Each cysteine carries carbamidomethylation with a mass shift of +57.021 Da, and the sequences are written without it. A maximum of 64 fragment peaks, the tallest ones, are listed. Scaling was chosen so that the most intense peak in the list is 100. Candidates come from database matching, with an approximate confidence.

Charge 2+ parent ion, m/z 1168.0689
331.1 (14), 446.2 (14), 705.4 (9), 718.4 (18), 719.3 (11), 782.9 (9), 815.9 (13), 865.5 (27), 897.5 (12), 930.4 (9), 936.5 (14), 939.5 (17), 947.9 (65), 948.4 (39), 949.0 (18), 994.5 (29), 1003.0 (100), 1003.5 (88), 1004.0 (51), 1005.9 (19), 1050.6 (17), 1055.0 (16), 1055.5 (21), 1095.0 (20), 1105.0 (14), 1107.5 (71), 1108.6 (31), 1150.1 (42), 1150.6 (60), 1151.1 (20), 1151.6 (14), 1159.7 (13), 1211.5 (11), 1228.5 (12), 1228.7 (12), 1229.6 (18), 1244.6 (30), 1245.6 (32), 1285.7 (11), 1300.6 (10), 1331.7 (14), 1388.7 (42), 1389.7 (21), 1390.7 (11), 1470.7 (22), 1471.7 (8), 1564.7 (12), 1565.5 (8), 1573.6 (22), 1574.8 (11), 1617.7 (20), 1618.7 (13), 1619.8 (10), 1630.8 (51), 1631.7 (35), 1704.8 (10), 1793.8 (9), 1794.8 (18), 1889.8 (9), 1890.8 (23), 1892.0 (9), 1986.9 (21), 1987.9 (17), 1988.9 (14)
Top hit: IIVDTYGGQGSHGGGAFSGKDPSK (99%)
Formula: C101H155N29O35
Monoisotopic mass: 2334.1240 Da
Precursor mass error: -0.3 ppm
Backbone bonds with an ion: 18 of 23
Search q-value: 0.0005
Taxon: Acidithiobacillus caldus
Residues the ladder does not order: G8-Q9, G19-K20, P22-S23
Explained peaks:
1003.0,b21^2+
1107.5,y12
947.9,y20^2+
1630.8,y18
1388.7,y15
1631.7,y18 isotope
1108.6,y12 isotope
1244.6,y13
865.5,y8
1470.7,b16
1573.6,y17
1389.7,y15 isotope
1986.9,b21-18
1617.7,b17
1095.0,b23^2+
1005.9,y21^2+
718.4,y7
1050.6,y11
1055.0,y22^2+
446.2,y4
1331.7,y14
331.1,y3
936.5,y9
815.9,y18^2+
1618.7,b17 isotope
1228.5,b12
897.5,y19^2+
1211.5,b12-17
1285.7,b13
1704.8,b18
1889.8,b20
1793.8,y19
930.4,b9-17
705.4,b6
1471.7,b16 isotope

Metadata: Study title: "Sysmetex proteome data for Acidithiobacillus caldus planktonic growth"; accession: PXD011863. Sample organism: Acidithiobacillus caldus. Part of a biomining project studying planktonic and mineral-attached (biofilm) cells of acidophilic bacteria during chalcopyrite bioleaching, alone or in combinations and inoculation orders. This dataset holds proteomes of planktonic Acidithiobacillus caldus cells. Sample conditions: material: planktonic cells. The peptides result from digestion with trypsin. Mass spectrometer: LTQ Orbitrap Elite. The fragment scans are low resolution (about ±0.5 m/z).